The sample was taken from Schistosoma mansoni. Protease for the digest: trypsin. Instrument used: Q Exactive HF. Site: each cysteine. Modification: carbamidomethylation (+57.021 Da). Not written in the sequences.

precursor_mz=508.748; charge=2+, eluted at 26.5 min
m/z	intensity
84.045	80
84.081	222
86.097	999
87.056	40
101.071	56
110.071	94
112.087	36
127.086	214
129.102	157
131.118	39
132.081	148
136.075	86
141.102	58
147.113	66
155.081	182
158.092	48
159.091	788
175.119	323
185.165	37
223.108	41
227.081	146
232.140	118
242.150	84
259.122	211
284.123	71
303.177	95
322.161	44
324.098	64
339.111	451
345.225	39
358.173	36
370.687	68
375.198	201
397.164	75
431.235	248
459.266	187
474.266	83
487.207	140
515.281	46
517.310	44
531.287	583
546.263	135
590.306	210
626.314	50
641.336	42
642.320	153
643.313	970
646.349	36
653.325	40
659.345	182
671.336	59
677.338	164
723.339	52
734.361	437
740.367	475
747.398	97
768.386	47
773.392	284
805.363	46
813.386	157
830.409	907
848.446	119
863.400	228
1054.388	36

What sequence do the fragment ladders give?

From precursor m/z 508.748 and charge 2+, the neutral mass comes to 1015.481 Da.

y series (read from the C-terminus; start 19.018, water plus a proton):
y1 175.119: +156.101 = R
y3 375.198: +200.079 = a gap consistent with A + E
y4 474.266: +99.068 = V
y5 531.287: +57.021 = G
y6 659.345: +128.058 = Q
y7 773.392: +114.047 = N
y8 830.409: +57.017 = G
From: last y ion; to: whole peptide (MH+); difference: 186.08 = W

So far the sequence reads WGNQGV{200.079}R, with masses in place of the unread parts.

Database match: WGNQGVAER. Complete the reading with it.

AE accounts for the 200.079 gap (calc. 200.080).
The peptide's calculated mass is 1015.484 Da.

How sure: 0.99
Peak assignments: 84.05 = immonium E-H2O, 87.06 = immonium N, 101.07 = immonium Q, 112.09 = immonium R-NH3, 158.09 = y1-NH3, 159.09 = immonium W, 175.12 = y1, 358.17 = y3-NH3, 375.20 = y3, 474.27 = y4, 531.29 = y5, 641.34 = y6-H2O, 642.32 = y6-NH3, 659.35 = y6, 773.39 = y7, 813.39 = y8-NH3, 830.41 = y8